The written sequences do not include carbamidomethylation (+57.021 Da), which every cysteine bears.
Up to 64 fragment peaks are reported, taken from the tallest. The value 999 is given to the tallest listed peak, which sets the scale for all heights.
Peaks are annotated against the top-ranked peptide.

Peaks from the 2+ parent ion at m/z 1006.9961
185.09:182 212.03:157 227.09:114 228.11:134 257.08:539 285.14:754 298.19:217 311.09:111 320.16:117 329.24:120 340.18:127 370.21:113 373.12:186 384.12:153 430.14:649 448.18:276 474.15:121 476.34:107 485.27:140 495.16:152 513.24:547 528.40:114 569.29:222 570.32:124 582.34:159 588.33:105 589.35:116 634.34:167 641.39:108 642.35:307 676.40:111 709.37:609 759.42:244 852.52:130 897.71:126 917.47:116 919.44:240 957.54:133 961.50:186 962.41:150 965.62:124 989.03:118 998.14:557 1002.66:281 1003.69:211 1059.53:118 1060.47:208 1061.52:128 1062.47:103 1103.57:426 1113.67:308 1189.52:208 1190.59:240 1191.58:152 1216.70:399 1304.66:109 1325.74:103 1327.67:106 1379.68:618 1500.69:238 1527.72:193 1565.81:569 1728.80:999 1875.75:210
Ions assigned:
185.09 y1+ +R(+10)
298.19 y2+ +L
589.35 y4+ +QY
759.42 y6+ +GI
1103.57 y9+ +TNE
1216.70 y10+ +L
1379.68 y11+ +Y
1565.81 y12+ +W
1728.80 y13+ +Y
285.14 b2+ +HF
448.18 b3+ +Y
634.34 b4+ +W
430.14 b3-H2O+
257.08 a2+
998.14 precursor-H2O++
Proposed sequence: HFYWYLTNEGIQYLR(+10), 0.99
Elemental formula: C91[13C]6H131N19[15N]4O24 | Calculated monoisotopic mass: 2011.9820 Da | Precursor error: -2.2 ppm | Explained intensity: 44% | Cleavages seen: 9 of 14 | Residues whose order the peaks leave open: H1-F2, T7-E9, G10-I11, Q12-Y13

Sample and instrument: Source organism: Homo sapiens. Recorded for this sample: strain: HEK293 Flp-In T-REx; material: whole cell lysate; medium: SILAC DMEM high glucose with 10% dialyzed FBS; time: 72 h after siRNA transfection; silac mix: TRABD siRNA versus non-targeting siRNA. Proteins were digested with trypsin. How were the spectra acquired? On Orbitrap Ascend, using HCD. Fragments were measured at unit resolution, so match them within 0.5 m/z.